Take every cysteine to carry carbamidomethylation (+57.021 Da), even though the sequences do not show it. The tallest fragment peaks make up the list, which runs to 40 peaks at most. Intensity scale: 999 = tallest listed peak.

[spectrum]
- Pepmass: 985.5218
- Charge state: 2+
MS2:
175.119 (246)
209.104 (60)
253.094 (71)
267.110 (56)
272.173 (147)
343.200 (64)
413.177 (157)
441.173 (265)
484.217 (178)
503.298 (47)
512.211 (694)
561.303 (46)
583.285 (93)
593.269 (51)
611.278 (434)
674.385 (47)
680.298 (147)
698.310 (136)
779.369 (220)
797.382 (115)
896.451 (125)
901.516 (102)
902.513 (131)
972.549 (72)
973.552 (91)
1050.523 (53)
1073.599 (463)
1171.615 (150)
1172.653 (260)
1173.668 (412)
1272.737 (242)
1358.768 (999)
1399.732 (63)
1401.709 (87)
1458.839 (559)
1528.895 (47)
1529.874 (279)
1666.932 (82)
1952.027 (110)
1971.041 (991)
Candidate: SSEHAVSVVTAGAVLSAIDR as its M+1 isotope [0.90]
Molecular formula: C83H141N25O30 | Matched intensity: 58% | Cleavages seen: 11 of 19 | Observed mass: 1969.029 Da (M+1 peak)
Assignments: 175.119 y1; 209.104 int HA; 267.110 int EH; 413.177 a4; 441.173 b4; 484.217 a5; 512.211 b5; 561.303 y5; 583.285 a6; 593.269 b6-H2O; 611.278 b6; 674.385 y6; 680.298 b7-H2O; 698.310 b7; 779.369 b8-H2O; 797.382 b8; 896.451 b9; 901.516 y9; 902.513 y9 M+1; 972.549 y10; 973.552 y10 M+1; 1050.523 b11-H2O; 1073.599 y11; 1358.768 y14

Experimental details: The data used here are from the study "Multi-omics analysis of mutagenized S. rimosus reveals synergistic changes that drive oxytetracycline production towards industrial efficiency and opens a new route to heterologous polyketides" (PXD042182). Source species: Streptomyces rimosus subsp. rimosus. Recorded for this sample: material: cells. Enzymatic digestion was performed using trypsin. MS instrument: Q Exactive HF. Fragments with a clear isotope pattern were recalculated as singly charged ions.